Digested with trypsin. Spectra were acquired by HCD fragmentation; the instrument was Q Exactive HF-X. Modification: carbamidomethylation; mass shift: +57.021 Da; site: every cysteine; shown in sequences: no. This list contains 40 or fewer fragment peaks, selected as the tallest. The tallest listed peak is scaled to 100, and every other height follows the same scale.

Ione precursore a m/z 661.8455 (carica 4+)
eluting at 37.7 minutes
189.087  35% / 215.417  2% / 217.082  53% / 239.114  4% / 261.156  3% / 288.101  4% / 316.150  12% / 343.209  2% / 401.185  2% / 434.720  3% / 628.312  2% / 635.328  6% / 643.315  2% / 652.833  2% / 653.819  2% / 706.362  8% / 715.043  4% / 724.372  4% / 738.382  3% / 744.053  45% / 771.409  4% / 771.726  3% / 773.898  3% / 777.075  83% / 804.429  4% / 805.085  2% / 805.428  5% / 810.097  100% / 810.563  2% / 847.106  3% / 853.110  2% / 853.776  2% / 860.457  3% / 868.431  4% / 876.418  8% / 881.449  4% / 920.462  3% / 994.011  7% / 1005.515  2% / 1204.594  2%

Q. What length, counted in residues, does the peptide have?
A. 25 residues long.

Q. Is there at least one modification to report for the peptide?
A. No modifications to list.

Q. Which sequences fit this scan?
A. {"SEVVSRPQSQVSRPQSSVAGNFAAR": "confident, 99%"}

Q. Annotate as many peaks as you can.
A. a2 at 189.087, b2 at 217.082, b3 at 316.150, internal-VSR at 343.209, y6 at 635.328, y7 at 706.362, y20+++ at 715.043, y14++ at 724.372, b7-NH3 at 738.382, y21+++ at 744.053, y15++ at 773.898, y22+++ at 777.075, y8 at 805.428, y23+++ at 810.097, y24+++ at 853.110, b16-NH3++ at 868.431, y17++ at 881.449, b17++ at 920.462, y19++ at 994.011, b19++ at 1005.515, y12 at 1204.594